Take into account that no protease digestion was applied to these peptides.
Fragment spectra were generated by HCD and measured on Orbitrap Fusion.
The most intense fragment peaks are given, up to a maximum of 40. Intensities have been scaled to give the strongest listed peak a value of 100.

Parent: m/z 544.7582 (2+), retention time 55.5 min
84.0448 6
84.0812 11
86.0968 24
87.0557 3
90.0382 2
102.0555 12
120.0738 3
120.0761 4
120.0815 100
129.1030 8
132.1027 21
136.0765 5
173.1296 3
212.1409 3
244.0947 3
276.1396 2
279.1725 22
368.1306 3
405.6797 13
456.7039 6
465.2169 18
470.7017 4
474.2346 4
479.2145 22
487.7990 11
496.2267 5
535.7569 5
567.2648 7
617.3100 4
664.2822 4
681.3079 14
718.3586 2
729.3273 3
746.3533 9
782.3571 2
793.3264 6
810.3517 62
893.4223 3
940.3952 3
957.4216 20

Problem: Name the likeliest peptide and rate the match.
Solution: {"KM(ox)GYANEFL": 0.99}

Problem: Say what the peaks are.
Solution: immonium E-H2O at 84.0448 | immonium K-NH3 at 84.0812 | immonium L/I at 86.0968 | immonium N at 87.0557 | immonium E at 102.0555 | immonium F at 120.0815 | y1 at 132.1027 | immonium Y at 136.0765 | b2-CH4SO at 212.1409 | int. NE at 244.0947 | b2 at 276.1396 | y2 at 279.1725 | int. M(ox)GY at 368.1306 | b7++ at 405.6797 | b8-NH3++ at 470.7017 | b8++ at 479.2145 | b4 at 496.2267 | precursor-H2O++ at 535.7569 | b5 at 567.2648 | b6-CH4SO at 617.3100 | b6-NH3 at 664.2822 | b6 at 681.3079 | b7-CH4SO at 746.3533 | a7 at 782.3571 | b7-NH3 at 793.3264 | b7 at 810.3517 | b8-CH4SO at 893.4223 | b8-NH3 at 940.3952 | b8 at 957.4216

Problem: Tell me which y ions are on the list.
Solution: y1 and y2.

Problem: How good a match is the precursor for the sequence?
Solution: Since the calculated m/z is 544.7577, the error works out to +0.9 ppm.

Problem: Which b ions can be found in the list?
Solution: b2, b4, b5, b6, b7 and b8.

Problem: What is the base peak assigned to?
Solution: m/z 120.0815 is due to immonium F, that is, the immonium ion of phenylalanine.